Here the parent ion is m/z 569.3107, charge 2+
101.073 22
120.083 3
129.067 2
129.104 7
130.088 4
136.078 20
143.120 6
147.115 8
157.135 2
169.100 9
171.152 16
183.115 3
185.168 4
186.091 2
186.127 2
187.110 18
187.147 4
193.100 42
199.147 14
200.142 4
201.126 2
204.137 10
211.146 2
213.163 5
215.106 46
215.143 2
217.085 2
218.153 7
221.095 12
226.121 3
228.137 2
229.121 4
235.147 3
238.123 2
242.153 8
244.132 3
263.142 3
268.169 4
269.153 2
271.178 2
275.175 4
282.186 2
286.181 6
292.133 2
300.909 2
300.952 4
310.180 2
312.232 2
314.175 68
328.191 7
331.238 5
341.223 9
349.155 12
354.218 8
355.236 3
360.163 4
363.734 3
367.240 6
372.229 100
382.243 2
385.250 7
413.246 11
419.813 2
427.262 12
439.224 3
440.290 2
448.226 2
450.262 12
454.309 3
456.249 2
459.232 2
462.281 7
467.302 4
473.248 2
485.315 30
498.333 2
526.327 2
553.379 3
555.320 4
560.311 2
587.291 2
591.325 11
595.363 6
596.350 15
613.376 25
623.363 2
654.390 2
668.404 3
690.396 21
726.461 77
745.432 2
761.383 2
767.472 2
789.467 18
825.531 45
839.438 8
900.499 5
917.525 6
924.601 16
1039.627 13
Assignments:
ion	m/z
y1	147.115
y2	218.153
y3	331.238
y4	462.281
y5	591.325
y6	690.396
y7	789.467
y8	917.525
b2	221.095
b3	349.155
b4	448.226
y1-H2O	129.104
y1-NH3	130.088
y2-H2O	200.142
y2-NH3	201.126
y8-NH3	900.499
y8-H2O++	450.262
a2	193.100
int. VVE-H2O	310.180
int. VVE	328.191
int. VEM	360.163
int. QVVE	456.249
int. VVEM	459.232
int. VEML	473.248
imm(Q)	101.073
imm(Y)	136.078
Plausible peptides: {"GYQVVEMLAK": "high, 99%"}
Modified residues: none; Molecular formula: C51H84N12O15S; Theoretical neutral mass: 1136.5900 Da; Mass error: +14.8 ppm; Observed mass: 1136.607 Da
Probably mixed in: VDVVLQLPAGK (2+, m/z 569.85): y2 204.137, b2 215.106, y3 275.175, b3 314.175, y4 372.229, b4 413.246, y5 485.315, b5 526.327, y6 613.376, b6 654.390, y7 726.461, b7 767.472, y8 825.531, y9 924.601, y10 1039.627

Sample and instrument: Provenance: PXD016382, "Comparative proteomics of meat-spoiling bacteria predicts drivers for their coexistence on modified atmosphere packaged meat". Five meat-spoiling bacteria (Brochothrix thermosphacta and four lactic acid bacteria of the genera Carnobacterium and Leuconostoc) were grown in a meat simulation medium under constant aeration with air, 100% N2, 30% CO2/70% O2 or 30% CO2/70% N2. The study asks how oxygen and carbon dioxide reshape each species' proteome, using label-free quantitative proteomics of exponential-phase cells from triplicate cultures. Recorded for this sample: material: bacterial cells; medium: meat simulation medium; time: exponential growth phase. Protease: trypsin. Setup: Q Exactive HF-X, HCD.